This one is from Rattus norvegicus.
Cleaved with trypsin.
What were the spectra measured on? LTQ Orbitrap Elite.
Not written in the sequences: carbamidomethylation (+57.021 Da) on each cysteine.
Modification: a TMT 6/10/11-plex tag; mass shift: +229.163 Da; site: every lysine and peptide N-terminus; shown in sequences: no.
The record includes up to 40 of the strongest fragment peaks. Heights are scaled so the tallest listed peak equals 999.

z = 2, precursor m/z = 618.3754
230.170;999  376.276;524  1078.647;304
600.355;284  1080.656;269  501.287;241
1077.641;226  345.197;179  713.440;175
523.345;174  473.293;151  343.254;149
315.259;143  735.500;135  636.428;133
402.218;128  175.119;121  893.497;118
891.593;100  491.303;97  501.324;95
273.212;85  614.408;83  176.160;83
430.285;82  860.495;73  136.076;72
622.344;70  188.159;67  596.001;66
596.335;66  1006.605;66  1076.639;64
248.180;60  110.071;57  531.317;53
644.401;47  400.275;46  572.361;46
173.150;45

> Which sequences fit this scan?
ISALMDK
Certainty: 99%

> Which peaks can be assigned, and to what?
mz,ion
376.276,y1
491.303,y2
622.344,y3
893.497,y6
343.254,b1
430.285,b2
501.324,b3
614.408,b4
473.293,y2-H2O
315.259,a1
230.170,whole tag